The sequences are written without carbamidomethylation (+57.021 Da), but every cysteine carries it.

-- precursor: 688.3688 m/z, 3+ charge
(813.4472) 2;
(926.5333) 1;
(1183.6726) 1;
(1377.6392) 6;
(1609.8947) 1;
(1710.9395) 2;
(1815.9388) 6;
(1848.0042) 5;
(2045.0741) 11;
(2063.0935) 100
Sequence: NTHTGQIQGSLIHVK[hydroxyisobutyryl]DTK
Match probability: 0.35
Other candidates: something unlisted [0.65]
Peak annotations:
  813.4472 y6
  926.5333 y7
  1183.6726 y10
  1609.8947 y14
  1710.9395 y15
  1848.0042 y16
  1815.9388 b16
  2063.0935 precursor

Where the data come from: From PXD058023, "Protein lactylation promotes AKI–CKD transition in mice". The sample was obtained from Mus musculus. Conditions of this sample: material: kidney. Proteolytic enzyme: trypsin. Instrument | timsTOF Pro. Fragments with a clear isotope pattern were recalculated as singly charged ions.